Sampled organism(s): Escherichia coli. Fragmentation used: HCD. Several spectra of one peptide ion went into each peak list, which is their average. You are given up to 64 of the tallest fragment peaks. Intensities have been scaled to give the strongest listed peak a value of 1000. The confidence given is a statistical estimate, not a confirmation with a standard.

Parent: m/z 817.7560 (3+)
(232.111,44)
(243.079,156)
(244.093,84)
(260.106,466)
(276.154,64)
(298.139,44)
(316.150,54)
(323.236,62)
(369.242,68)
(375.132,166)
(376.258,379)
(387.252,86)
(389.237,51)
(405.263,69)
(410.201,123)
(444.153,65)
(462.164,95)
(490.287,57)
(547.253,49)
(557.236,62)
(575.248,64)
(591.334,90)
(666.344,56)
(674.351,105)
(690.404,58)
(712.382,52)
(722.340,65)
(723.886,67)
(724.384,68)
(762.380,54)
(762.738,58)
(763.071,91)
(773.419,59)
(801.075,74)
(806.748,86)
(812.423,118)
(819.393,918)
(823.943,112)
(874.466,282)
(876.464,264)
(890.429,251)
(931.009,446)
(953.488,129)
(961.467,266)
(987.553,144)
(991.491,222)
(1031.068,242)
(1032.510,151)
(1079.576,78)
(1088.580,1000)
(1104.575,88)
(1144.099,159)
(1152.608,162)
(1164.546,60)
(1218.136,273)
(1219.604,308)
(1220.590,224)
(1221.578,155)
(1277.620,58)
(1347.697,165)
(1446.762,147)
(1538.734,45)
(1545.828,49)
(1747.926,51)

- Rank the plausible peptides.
  M(ox)QDSILTTVVKDIDGEVTTLEK (99%)

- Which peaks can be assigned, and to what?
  [(931.009, "y17^2+"), (1219.604, "y11"), (874.466, "y16^2+"), (876.464, "y8"), (1031.068, "y19^2+"), (1220.590, "y11 isotope"), (991.491, "y9"), (1152.608, "y21^2+"), (1221.578, "y11 2nd isotope"), (1446.762, "y13"), (987.553, "y18^2+"), (823.943, "y15^2+"), (591.334, "y5"), (244.093, "int QD"), (724.384, "y13^2+ isotope"), (723.886, "y13^2+"), (276.154, "y2"), (773.419, "y14^2+"), (690.404, "y6"), (490.287, "y4"), (316.150, "int DSI"), (389.237, "y3"), (1747.926, "y16"), (1545.828, "y14"), (298.139, "int DSI-H2O")]

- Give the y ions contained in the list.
  y2, y3, y4, y5, y6, y8, y9, y11, y13, y14, y15, y16, y17, y18, y19 and y21.

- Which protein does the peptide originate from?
  Thioredoxin/glutathione peroxidase BtuE (btuE, P06610), residues 1 to 22.

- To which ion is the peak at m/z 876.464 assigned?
  m/z 876.464 is y8: the last 8 residues (GEVTTLEK), charge 1+.